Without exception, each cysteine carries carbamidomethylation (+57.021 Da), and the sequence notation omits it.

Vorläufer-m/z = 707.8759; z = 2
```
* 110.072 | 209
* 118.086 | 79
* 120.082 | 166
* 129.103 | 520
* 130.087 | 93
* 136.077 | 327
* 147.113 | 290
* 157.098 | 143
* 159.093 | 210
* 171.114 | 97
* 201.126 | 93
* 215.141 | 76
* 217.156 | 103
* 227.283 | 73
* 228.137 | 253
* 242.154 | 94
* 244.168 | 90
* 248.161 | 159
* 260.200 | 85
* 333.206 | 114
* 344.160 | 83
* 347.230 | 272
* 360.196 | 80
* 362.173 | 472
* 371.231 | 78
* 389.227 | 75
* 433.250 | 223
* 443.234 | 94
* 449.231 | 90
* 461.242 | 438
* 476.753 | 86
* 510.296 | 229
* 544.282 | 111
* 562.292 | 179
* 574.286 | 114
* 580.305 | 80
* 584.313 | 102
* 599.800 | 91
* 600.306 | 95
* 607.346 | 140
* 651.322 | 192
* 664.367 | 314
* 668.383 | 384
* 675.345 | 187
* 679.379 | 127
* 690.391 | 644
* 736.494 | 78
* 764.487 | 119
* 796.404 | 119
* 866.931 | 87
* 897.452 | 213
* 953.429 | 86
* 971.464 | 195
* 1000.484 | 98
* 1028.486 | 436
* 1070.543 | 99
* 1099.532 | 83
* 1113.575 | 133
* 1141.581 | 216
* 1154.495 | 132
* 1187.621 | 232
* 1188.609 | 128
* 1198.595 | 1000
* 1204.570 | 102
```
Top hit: VQAERPDTMLGVV
P(correct): 99%
Modifications: none; Formula: C60H103N17O20S; Mass error: +6.1 ppm; Intensity explained: 29%; Bonds covered: 8 of 12; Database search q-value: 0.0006; Organism: Homo sapiens; Specificity: one end was not made by the enzyme; Order not fixed by the main ion series: V1-Q2, A3-R5, P6-D7
Annotation:
1198.595: b11
1028.486: b9
228.137: b2
1187.621: y11
1141.581: b10
897.452: b8
562.292: b10-H2O^2
1113.575: a10
796.404: b7
217.156: y2
584.313: b5
600.306: b11^2 13C
599.800: b11^2
449.231: b8^2
1099.532: y10-NH3
118.086: y1

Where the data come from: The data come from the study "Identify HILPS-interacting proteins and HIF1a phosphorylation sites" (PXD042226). Species: Homo sapiens. Recorded for this sample: material: RNA pull-down eluate; treatment: bait: biotinylated antisense HILPS RNA (control). Proteolysis: trypsin. Tandem mass spectra were obtained on Q Exactive by means of HCD fragmentation.